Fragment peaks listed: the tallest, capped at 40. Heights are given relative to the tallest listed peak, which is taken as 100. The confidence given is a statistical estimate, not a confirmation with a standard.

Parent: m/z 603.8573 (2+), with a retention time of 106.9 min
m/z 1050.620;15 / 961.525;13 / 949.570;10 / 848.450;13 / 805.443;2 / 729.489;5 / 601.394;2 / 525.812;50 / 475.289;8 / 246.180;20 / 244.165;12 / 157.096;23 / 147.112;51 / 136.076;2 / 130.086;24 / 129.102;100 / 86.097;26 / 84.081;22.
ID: GVTGYKLEIVK (very strong, 99%)
Molecular formula: C56H95N13O16 | Monoisotopic mass: 1205.7020 Da | Precursor error: -1.6 ppm | Organism: Pseudomonas putida | Observed mass: 1205.700 Da
Peak labels: y1 = 147.112; y2 = 246.180; y5 = 601.394; y6 = 729.489; y8 = 949.570; y8^2+ = 475.289; y9 = 1050.620; y9^2+ = 525.812; b2 = 157.096; b8 = 848.450; b9 = 961.525; y1-NH3 = 130.086; a2 = 129.102; immonium K-NH3 = 84.081; immonium L/I = 86.097; immonium Y = 136.076

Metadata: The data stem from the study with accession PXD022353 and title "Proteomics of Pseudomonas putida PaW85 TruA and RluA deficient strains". The origin of the sample is Pseudomonas putida KT2440. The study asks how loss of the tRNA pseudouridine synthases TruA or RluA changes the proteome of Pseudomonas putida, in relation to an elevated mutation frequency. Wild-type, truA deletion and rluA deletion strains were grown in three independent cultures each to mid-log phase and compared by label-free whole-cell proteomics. Recorded for this sample: strain: PaW85 (KT2440 isogenic); material: whole cells; genotype: rluA deletion; medium: M9 glucose + casamino acids; time: mid-log phase. The proteins had been digested by trypsin. Analysis was carried out on LTQ Orbitrap XL.